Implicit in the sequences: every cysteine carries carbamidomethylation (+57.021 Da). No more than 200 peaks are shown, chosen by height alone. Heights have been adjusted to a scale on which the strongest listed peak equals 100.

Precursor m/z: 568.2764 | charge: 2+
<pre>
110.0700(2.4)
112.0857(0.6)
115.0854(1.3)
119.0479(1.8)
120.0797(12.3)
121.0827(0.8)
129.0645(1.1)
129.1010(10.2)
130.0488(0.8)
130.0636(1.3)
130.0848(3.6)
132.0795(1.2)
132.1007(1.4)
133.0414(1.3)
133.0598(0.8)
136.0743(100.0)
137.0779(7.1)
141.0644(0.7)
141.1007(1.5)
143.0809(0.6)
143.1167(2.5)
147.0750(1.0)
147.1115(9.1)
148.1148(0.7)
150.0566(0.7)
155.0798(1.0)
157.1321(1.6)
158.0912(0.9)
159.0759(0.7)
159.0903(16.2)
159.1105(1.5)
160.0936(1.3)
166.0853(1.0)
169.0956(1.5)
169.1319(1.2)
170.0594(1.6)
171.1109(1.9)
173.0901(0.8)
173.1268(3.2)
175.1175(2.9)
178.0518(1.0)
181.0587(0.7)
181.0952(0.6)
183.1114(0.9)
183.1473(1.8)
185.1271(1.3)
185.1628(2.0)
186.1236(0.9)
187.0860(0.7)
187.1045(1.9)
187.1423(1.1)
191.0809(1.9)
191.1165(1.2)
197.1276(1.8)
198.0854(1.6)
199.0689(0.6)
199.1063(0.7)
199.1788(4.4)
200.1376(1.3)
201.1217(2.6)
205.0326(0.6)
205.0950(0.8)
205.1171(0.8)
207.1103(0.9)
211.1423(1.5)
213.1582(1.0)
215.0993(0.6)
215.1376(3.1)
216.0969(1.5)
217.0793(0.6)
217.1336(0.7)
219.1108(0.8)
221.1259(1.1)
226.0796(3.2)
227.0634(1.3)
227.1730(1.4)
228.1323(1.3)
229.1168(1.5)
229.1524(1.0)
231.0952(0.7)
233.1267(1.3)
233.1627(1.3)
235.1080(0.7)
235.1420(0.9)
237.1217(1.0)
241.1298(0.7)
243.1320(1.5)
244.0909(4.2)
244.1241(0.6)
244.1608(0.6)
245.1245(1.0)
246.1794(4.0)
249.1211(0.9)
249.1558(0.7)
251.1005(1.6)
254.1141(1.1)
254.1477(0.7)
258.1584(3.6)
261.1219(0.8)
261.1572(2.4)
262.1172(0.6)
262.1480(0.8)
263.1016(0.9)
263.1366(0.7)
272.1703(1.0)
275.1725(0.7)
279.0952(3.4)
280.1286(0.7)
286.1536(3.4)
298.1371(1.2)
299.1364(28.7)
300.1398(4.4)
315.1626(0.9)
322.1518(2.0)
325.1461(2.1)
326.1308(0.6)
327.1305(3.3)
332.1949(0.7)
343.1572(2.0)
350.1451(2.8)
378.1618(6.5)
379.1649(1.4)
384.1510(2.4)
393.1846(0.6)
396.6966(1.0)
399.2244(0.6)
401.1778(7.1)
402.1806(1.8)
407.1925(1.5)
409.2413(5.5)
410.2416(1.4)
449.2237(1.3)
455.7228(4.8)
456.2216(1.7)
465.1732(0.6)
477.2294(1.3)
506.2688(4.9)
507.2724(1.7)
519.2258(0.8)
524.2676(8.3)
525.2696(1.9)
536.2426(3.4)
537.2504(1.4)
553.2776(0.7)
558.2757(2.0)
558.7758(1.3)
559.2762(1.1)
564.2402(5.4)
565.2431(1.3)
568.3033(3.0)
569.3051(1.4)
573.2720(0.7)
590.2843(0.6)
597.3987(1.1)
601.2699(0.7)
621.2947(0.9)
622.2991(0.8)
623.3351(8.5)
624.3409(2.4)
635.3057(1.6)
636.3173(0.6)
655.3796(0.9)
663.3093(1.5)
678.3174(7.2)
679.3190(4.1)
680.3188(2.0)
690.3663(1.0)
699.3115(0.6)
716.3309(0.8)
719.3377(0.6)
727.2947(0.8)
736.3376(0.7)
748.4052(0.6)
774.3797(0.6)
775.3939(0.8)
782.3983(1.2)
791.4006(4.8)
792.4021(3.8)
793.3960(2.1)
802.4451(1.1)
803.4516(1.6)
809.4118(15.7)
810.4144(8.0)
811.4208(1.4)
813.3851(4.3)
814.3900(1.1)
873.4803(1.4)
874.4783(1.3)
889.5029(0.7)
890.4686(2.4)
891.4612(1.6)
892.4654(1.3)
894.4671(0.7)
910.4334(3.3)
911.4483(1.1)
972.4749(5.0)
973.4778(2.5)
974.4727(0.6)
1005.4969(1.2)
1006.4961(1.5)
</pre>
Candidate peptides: {"YYWVDYVK": "secure, 99%"}
Bonds covered: 7 of 7
Order not shown by the fragments: none
Fragment annotation: 129.1010 y(1)-H2O+, 130.0848 y(1)-NH3+, 136.0743 imm Y, 137.0779 imm Y isotope, 147.1115 y(1)+, 148.1148 y(1)+ isotope, 159.0903 imm W, 160.0936 imm W isotope, 187.1045 internal VD-CO, 215.0993 internal VD, 229.1524 y(2)-NH3+, 235.1420 internal YV-CO, 246.1794 y(2)+, 251.1005 internal DY-CO, 258.1584 internal WV-CO, 263.1366 internal YV, 279.0952 internal DY, 286.1536 internal WV, 299.1364 a(2)+, 300.1398 a(2)+ isotope, 322.1518 internal YW-CO, 327.1305 b(2)+, 350.1451 internal YW, 378.1618 internal VDY, 379.1649 internal VDY isotope, 396.6966 y(6)-NH3++, 401.1778 internal WVD, 402.1806 internal WVD isotope, 409.2413 y(3)+, 410.2416 y(3)+ isotope, 477.2294 internal VDYV, 524.2676 y(4)+, 525.2696 y(4)+ isotope, 564.2402 internal YWVD, 565.2431 internal YWVD isotope, 623.3351 y(5)+, 624.3409 y(5)+ isotope, 791.4006 y(6)-H2O+, 792.4021 y(6)-H2O+ isotope, 809.4118 y(6)+, 810.4144 y(6)+ isotope, 811.4208 y(6)+ 2nd isotope, 972.4749 y(7)+, 973.4778 y(7)+ isotope, 974.4727 y(7)+ 2nd isotope
Another precursor seems to contribute: QDVLGDLMSR, 2+, precursor 567.29. Ions: 175.1175 y(1)+, 244.0909 b(2)+, 262.1480 y(2)+, 343.1572 b(3)+, 506.2688 y(4)+, 621.2947 y(5)+, 678.3174 y(6)+, 890.4686 y(8)+, 1005.4969 y(9)+

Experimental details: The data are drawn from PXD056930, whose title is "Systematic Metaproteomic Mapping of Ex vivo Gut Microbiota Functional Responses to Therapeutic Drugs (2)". The sample was digested using trypsin. The measurements used Orbitrap Exploris 480 as the mass spectrometer and HCD for fragmentation.